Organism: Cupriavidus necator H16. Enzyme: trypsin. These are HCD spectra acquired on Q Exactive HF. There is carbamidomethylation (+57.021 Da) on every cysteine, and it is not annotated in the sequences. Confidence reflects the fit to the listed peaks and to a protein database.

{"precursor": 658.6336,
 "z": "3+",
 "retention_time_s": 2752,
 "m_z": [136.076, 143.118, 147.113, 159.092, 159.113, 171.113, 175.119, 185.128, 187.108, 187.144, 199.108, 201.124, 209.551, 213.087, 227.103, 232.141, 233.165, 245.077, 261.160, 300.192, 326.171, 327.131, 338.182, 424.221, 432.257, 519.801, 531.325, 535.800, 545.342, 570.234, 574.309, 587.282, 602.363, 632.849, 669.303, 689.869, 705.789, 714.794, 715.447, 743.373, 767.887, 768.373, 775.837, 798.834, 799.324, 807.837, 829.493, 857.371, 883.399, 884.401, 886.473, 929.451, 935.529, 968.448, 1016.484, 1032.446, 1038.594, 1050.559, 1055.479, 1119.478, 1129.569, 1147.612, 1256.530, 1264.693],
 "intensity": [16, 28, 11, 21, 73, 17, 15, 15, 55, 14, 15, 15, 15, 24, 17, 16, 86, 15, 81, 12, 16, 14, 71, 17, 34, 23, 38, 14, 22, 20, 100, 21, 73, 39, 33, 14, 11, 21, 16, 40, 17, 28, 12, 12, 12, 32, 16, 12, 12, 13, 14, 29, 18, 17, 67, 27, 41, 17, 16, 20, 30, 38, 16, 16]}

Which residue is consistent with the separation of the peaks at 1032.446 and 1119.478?
gap=87.032; residue=serine (S); residue mass=87.032

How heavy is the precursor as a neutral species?
Taking the proton mass 1.00728 off the m/z and then multiplying by 3 gives 1972.879 Da.

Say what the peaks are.
y1 +R 175.119, y2 +Y 338.182, y8 1032.446, y9 +S 1119.478, y10 +H 1256.530, y12 2+ +GN[Deamidated] 714.794, y13 2+ +W 807.837, y14 2+ +V 857.371, b2 +LF 261.160, y5-H2O 669.303, y8-CH4SO 968.448, y9-CH4SO 1055.479, y12-H2O 2+ 705.789, y13-CH4SO 2+ 775.837, y13-H2O 2+ 798.834, y13-NH3 2+ 799.324, a2 233.165, imm Y 136.076, imm W 159.092

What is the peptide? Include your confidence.
LFVWGN[Deamidated]HSPTM[Oxidation]YADYR
Match confidence: 0.95
Next best: n/a